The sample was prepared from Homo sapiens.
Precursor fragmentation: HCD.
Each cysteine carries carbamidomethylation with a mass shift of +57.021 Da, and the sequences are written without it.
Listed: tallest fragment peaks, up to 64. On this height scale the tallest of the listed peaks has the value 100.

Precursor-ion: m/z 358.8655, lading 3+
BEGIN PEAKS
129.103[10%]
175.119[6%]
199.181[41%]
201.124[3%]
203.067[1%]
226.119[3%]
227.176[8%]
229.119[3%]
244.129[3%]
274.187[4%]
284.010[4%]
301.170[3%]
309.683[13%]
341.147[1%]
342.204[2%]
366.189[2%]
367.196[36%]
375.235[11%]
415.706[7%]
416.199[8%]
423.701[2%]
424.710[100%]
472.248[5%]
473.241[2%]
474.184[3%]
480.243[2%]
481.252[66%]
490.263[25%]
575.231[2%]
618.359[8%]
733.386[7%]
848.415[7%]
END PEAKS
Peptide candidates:
#1 LIDDKDTVR (0.99)
Chemical formula: C45H79N13O17; Monoisotopic mass: 1073.5717 Da; Error: +2.8 ppm; Explained intensity: 93%; Protein match: 5'(3')-deoxyribonucleotidase, cytosolic type (NT5C, Q8TCD5); Protein positions: 142-150; Measured neutral mass: 1073.575 Da; Stretches of unproven order: none
Fragment ions: y1 175.119 | a2 199.181 | internal TV 201.124 | b2 227.176 | internal ID 229.119 | internal DK 244.129 | y2 274.187 | y5-NH3²⁺ 301.170 | y5²⁺ 309.683 | b3 342.204 | y6²⁺ 367.196 | y3 375.235 | y7-H2O²⁺ 415.706 | y7-NH3²⁺ 416.199 | y7²⁺ 424.710 | y4-H2O 472.248 | y4-NH3 473.241 | internal DDKD 474.184 | y8²⁺ 481.252 | y4 490.263 | y5 618.359 | y6 733.386 | y7 848.415